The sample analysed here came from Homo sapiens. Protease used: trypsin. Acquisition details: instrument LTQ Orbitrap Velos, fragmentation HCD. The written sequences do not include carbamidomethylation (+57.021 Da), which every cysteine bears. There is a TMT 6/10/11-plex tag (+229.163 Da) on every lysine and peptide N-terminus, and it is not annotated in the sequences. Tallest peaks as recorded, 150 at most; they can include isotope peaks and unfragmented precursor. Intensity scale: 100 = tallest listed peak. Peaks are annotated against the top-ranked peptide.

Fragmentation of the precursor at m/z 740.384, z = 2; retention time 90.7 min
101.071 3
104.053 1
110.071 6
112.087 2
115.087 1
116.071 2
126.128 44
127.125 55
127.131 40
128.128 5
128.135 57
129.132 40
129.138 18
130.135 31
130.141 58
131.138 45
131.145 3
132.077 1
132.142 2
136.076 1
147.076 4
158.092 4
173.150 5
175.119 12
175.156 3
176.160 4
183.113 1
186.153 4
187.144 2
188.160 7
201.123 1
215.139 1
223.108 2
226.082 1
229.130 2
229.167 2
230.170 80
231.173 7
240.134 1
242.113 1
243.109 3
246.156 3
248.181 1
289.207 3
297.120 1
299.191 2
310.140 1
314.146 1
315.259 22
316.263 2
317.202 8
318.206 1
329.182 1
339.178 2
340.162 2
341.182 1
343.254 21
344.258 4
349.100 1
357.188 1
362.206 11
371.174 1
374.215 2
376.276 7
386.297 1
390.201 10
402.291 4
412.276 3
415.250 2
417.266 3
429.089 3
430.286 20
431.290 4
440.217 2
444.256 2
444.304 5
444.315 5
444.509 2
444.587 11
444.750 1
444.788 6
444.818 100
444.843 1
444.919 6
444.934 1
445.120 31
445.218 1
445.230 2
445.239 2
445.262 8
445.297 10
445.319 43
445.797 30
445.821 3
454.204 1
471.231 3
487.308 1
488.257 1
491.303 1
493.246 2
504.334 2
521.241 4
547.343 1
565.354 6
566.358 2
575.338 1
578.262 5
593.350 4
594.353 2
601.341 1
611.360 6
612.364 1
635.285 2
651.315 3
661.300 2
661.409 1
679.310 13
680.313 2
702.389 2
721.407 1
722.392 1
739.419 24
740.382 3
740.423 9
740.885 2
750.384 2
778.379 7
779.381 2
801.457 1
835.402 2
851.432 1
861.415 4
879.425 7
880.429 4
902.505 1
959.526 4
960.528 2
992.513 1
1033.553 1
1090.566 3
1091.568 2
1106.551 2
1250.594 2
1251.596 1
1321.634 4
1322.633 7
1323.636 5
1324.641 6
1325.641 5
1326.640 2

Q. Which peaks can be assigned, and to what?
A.
230.170  intact tag
130.141  reporter
128.135  reporter
127.125  reporter
131.138  reporter
126.128  reporter
129.132  reporter
127.131  reporter
130.135  reporter
129.138  reporter
679.310  b4
175.119  y1
362.206  a1
390.201  b1
778.379  b5
879.425  b6
231.173  intact tag isotope
128.128  reporter
578.262  b3
521.241  b2
861.415  b6-H2O
880.429  b6 isotope
959.526  y9
158.092  y1-NH3
740.382  precursor++
651.315  a4
471.231  y4-NH3
246.156  y2
1090.566  y10
131.145  reporter
101.071  immonium Q
750.384  a5
740.885  precursor++ isotope
661.300  b4-H2O
680.313  b4 isotope
374.215  y3
112.087  immonium R-NH3
702.389  y6
1106.551  b8
132.142  reporter isotope
1091.568  y10 isotope
493.246  a2
779.381  b5 isotope
229.130  y2-NH3
960.528  y9 isotope
601.341  y5
357.188  y3-NH3
488.257  y4
902.505  y8
104.053  immonium M
992.513  b7
801.457  y7
851.432  a6

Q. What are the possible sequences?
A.
1. CMGTVTLNQAR	high, 99%

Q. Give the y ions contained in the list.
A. y1, y2, y3, y4, y5, y6, y7, y8, y9 and y10.

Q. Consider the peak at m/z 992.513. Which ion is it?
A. m/z 992.513 is assigned as b7, that is, the first 7 residues (CMGTVTL), charge 1+.

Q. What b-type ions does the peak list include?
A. b1, b2, b3, b4, b5, b6, b7 and b8.

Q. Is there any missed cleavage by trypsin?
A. Missed cleavages: none.